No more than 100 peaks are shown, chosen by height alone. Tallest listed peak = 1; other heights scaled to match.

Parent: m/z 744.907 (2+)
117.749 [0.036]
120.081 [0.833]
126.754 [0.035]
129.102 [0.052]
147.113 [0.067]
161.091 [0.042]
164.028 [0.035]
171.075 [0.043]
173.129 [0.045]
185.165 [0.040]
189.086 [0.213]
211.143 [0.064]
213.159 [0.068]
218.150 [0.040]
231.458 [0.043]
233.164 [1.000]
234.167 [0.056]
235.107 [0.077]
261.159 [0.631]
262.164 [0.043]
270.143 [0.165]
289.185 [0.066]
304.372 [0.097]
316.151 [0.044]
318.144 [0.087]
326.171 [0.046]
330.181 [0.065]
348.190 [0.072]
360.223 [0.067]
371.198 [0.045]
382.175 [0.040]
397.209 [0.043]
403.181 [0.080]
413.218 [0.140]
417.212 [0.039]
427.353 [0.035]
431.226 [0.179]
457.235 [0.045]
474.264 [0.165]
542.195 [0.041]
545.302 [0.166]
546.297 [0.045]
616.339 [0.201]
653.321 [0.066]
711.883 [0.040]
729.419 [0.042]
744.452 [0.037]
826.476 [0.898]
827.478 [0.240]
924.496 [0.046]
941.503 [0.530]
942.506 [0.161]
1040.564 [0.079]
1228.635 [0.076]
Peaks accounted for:
147.113 y1
218.150 y2
289.185 y3
360.223 y4
474.264 y5
545.302 y6
616.339 y7
729.419 y8
826.476 y9
941.503 y10
1040.564 y11
1228.635 y13
261.159 b2
348.190 b3
129.102 y1-H2O
457.235 y5-NH3
330.181 b3-H2O
431.226 b4-H2O
233.164 a2
161.091 internal ST-CO
171.075 internal ST-H2O
189.086 internal ST
211.143 internal PL
235.107 internal FS
316.151 internal TVD
326.171 internal DPL
397.209 internal DPLA
403.181 internal STVD
120.081 imm. F
234.167 a2 isotope
262.164 b2 isotope
827.478 y9 isotope
942.506 y10 isotope
Assignment: LFSTVDPLAANAAAK (99%)
Mods: none
Formula: C67H109N17O21
Calculated mass: 1487.7984 Da
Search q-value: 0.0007
Protein: Peridinin-chlorophyll a-binding protein (PCP, A0A2U8YM09)
Position in protein: 338-352
Measured neutral mass: 1487.799 Da
Stretches of unproven order: L1-F2

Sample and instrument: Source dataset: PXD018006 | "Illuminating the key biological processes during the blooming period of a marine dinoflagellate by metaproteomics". Source organism: Prorocentrum donghaiense. Recorded for this sample: material: cells (field phytoplankton); setting: coastal sea, dinoflagellate bloom area; extract: tryptic peptides, high-pH reversed-phase fraction. Proteolytic enzyme: trypsin. Measured on Q Exactive HF (HCD).